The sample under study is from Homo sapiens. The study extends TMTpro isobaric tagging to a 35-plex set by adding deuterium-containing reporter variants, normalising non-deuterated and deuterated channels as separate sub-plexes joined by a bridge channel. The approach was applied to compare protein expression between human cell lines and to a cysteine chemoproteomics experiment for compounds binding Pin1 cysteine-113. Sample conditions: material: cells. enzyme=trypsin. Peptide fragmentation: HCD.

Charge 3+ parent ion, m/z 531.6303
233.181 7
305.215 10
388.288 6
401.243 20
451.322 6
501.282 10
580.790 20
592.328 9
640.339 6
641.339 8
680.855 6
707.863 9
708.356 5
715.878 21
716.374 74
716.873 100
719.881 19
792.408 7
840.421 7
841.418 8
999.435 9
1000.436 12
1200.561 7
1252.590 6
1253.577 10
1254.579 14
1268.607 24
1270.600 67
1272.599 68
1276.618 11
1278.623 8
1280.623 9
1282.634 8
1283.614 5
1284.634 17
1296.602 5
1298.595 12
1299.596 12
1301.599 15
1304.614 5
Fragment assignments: none made
Peptide: not identified